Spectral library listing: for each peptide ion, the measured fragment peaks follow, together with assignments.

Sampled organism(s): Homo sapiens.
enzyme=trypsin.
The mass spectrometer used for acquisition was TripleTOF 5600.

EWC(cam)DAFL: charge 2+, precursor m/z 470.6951
86.0953 499 imm L/I
120.0777 999
132.0981 246
132.1097 122
159.0876 77
185.0535 61
230.0517 63
260.1831 63
270.1221 142
276.0651 216
277.1198 61
279.1719 233 y2
280.1018 61
288.1278 174
298.1146 168 b2-18
298.1379 61
316.1311 168 b2
329.0924 230
342.1382 96
347.1015 610 internal-C(cam)DA
400.1691 81
411.1609 61
411.1795 389
429.1864 263
436.1625 153
447.2002 92
454.1842 65
458.1278 122
458.1508 279 b3-18
463.1882 131
476.1489 129
482.1630 279
488.1570 77
489.2019 78
503.2935 61
545.1749 92
573.1627 386
573.1910 109
591.1745 214
617.1975 126
628.2496 61
634.2089 107
634.2400 168
644.2040 170 b5-18
644.2313 65
662.2125 300 b5
662.2454 170
719.2493 65
764.2751 100
770.3714 46
781.2966 170 a6
791.2906 92 b6-18
809.2693 122
809.3040 233 b6
901.5170 31
Estimated probability: 85%

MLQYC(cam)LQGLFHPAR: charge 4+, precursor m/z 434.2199
84.0409 107
86.0955 216 imm L/I
101.0696 130 imm Q
110.0677 155
116.0123 96
120.0750 255
133.0428 106 imm C(cam)
136.0705 86
175.1129 134
217.1273 205
217.1378 122 a2
240.6358 166 y4^2
242.1462 106
245.1299 109 b2
246.1195 131
257.1275 89
285.1321 145 internal-FH
292.1239 59
299.1685 59
324.0936 94
325.1992 54 y3-18
326.1823 121 y3-17
343.1957 492
343.2100 999 y3
361.1494 59
364.1327 54
373.1857 336 b3
399.2261 372 y7^2
401.2222 71
437.2015 65
454.2401 84
454.2646 96
454.7439 418 y8-17^2
463.2495 83 y8^2
480.2509 59
480.2758 541 y4
502.2748 110
508.2578 83 a4
519.8026 123 y9^2
533.2272 50
536.2537 178 b4
538.2800 118
538.3187 70
553.2886 134
565.2772 77
566.2622 65
591.3008 47 y10-17^2
627.3162 156
627.3430 364 y5
679.2885 51
681.3528 62 y11^2
696.2805 228 b5
696.2979 72
734.4185 36
740.4084 94 y6
797.4232 155
797.4500 190 y7
797.4797 71
845.4099 27
908.4696 71 y8-17
925.4954 86 y8
1038.6086 36
Estimated probability: 99%